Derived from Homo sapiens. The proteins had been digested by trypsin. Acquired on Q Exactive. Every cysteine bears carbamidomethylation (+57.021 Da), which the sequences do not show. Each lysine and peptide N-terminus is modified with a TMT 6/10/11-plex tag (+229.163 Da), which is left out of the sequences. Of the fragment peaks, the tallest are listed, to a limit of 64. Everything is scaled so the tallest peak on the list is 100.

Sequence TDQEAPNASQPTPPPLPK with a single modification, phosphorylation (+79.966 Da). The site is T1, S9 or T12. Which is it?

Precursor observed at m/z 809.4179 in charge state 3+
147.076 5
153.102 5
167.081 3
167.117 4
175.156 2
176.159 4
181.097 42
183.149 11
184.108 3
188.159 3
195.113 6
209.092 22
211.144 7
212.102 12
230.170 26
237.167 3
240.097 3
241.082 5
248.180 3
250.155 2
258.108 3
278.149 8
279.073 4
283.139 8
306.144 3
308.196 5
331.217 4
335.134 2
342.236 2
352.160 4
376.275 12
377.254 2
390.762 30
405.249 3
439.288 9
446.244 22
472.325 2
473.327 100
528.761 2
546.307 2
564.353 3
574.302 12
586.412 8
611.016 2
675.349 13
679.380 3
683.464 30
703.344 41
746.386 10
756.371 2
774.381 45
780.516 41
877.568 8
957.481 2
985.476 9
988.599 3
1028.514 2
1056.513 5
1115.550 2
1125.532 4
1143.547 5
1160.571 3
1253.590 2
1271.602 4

The site of modification is T12; the peptide is TDQEAPNASQPT(+79.97)PPPLPK. b9 at 1143.547 and b10 at 1271.602: consistent with T12, not with S9. There is a fit between b2 at 446.244, b4 at 703.344 and b5 at 774.381 and T12, and none between b2 at 446.244, b4 at 703.344 and b5 at 774.381 and T1.

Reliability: very strong, 99%
Fragment matches:
167.12,int PP-CO
183.15,int PL-CO
184.11,int PN-CO
195.11,int PP
211.14,int PL
212.10,int PN
230.17,tag ion
237.17,y2 2+
240.10,int QE-H2O
258.11,int QE
279.07,int PT(+79.97)
283.14,int APN
308.20,int PPL
331.22,b1
342.24,y4 2+
376.28,y1
390.76,y5 2+
405.25,int PPPL
439.29,y6 2+
446.24,b2
473.33,y2
546.31,a3
574.30,b3
586.41,y3
675.35,a4
683.46,y4
703.34,b4
746.39,a5
756.37,b5-H2O
774.38,b5
780.52,y5
877.57,y6
957.48,a7
985.48,b7
1028.51,a8
1056.51,b8
1115.55,a9
1125.53,b9-H2O
1143.55,b9
1253.59,b10-H2O
1271.60,b10